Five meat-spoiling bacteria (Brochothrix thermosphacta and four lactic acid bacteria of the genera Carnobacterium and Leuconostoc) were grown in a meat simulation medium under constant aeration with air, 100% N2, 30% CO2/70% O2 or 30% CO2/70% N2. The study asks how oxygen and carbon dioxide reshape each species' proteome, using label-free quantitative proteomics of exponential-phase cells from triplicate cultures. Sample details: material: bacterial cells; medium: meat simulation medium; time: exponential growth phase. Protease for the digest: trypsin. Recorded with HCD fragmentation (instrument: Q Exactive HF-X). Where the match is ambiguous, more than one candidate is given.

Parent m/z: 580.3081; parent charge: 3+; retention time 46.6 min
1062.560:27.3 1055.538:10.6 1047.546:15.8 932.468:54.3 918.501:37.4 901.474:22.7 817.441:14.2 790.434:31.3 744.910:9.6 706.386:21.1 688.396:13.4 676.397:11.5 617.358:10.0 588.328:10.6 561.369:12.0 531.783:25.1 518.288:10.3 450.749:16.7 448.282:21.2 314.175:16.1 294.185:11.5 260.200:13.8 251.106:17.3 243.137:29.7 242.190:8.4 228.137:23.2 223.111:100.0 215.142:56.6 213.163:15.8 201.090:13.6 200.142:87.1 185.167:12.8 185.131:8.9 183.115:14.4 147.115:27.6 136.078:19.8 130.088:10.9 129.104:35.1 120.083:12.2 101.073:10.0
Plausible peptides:
1) SYEAILPEKGEVEFK - 0.90
Modifications: none
Calculated mass: 1737.8825 Da
Bond coverage: 5 of 14
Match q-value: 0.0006
Annotated peaks:
immonium F 120.083
y1-H2O 129.104
y1-NH3 130.088
immonium Y 136.078
y1 147.115
a2 223.111
b2 251.106
y2 294.185
int(EAI) 314.175
y9 2+ 531.783
y10 2+ 588.328
y13 2+ 744.910
y14-H2O 2+ 817.441
y9 1062.560
Probable co-eluting peptide: NLDEAVEELK, charge 2, m/z 580.30; its peaks: b2 228.137, y2 260.200, y4 518.288, y5 617.358, y6 688.396, y8 932.468